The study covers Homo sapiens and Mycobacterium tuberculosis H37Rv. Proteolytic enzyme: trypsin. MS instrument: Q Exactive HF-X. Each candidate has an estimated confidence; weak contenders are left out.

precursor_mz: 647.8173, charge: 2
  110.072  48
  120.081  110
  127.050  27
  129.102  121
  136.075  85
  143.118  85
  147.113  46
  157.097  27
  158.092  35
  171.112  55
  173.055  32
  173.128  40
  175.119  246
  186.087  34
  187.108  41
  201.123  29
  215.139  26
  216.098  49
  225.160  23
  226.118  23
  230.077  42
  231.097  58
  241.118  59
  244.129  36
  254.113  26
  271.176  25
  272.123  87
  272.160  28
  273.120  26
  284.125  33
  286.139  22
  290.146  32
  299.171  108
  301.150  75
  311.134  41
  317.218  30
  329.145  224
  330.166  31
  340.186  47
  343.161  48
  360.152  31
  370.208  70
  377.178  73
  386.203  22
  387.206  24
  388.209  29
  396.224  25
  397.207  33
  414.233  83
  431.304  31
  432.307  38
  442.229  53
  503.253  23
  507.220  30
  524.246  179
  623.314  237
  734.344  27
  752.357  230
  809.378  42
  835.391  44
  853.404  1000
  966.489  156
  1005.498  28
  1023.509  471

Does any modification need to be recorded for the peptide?
No reportable modification.

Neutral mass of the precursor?
M = (m/z − 1.00728) × 2 = 1293.620 Da.

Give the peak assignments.
  175.12 y1 +R
  290.15 y2 +D
  377.18 y3 +S
  524.25 y4 +F
  623.31 y5 +V
  752.36 y6 +E
  853.40 y7 +T
  966.49 y8 +I
  1023.51 y9 +G
  173.06 b2 +GD
  272.12 b3 +V
  329.15 b4 +G
  442.23 b5 +I
  158.09 y1-NH3
  273.12 y2-NH3
  360.15 y3-NH3
  507.22 y4-NH3
  734.34 y6-H2O
  835.39 y7-H2O
  503.25 y9-H2O 2+
  254.11 b3-H2O
  311.13 b4-H2O
  244.13 a3
  301.15 a4
  414.23 a5
  129.10 internal-VG-CO
  143.12 internal-GI-CO
  157.10 internal-VG
  171.11 internal-GI
  215.14 internal-IT
  231.10 internal-TE
  272.16 internal-GIT
  330.17 internal-TEV
  120.08 Imm-F

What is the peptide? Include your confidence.
GDVGITEVFSDR
Posterior probability: 0.99

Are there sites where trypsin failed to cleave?
There are none.

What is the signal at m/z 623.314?
Peak m/z 623.314 -> y5: the last 5 residues (VFSDR), charge 1+.

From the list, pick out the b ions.
b2, b3, b4 and b5.